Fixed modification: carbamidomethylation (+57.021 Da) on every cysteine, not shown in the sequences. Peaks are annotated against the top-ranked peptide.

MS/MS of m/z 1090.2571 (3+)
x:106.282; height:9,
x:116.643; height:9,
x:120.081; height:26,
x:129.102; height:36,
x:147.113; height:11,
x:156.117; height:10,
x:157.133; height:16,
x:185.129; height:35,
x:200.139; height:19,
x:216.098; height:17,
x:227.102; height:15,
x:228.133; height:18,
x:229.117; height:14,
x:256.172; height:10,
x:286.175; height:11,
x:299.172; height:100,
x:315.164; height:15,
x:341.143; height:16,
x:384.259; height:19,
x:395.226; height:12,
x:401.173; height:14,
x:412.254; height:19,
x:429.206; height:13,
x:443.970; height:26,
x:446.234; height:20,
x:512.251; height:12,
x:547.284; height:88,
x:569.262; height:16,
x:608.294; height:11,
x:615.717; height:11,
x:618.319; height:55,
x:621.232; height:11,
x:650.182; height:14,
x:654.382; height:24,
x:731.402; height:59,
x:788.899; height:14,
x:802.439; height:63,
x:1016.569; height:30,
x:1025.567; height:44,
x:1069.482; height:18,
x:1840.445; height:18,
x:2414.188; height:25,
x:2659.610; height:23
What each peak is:
m/z 299.17: b_3
m/z 547.28: y_5
m/z 802.44: y_8
m/z 731.40: y_7
m/z 618.32: y_6
m/z 1025.57: b_9
m/z 129.10: y_1-H2O
m/z 185.13: b_2
m/z 1016.57: y_10
m/z 120.08: imm F
m/z 654.38: b_6
m/z 446.23: y_4
m/z 384.26: a_4
m/z 412.25: b_4
m/z 200.14: y_2-H2O
m/z 228.13: internal NL
m/z 216.10: internal SQ
m/z 157.13: a_2
m/z 341.14: internal ENP
m/z 227.10: internal PE
m/z 315.16: y_3-NH3
m/z 788.90: b_14-NH3(2+)
m/z 229.12: internal ID
m/z 429.21: y_4-NH3
m/z 395.23: b_4-NH3
m/z 147.11: y_1
m/z 286.18: internal ATL
Candidate: LANLLEKENPENIDILFSQATLALATNNAK, very likely, 90%
Monoisotopic mass: 3267.7351 Da; Precursor mass error: +4.4 ppm; Observed mass: 3267.749 Da; Stretches of unproven order: L1-A2, L5-E6, K7-N9, P10-A20, T21-L22, N27-A29

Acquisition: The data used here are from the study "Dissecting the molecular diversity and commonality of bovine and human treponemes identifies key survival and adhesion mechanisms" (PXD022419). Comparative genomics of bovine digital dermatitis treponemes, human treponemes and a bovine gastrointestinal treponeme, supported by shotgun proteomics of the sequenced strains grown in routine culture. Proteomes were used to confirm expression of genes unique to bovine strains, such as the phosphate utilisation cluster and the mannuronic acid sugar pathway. Sample conditions: material: cell pellet. Protease: trypsin. Spectra were acquired on Q Exactive.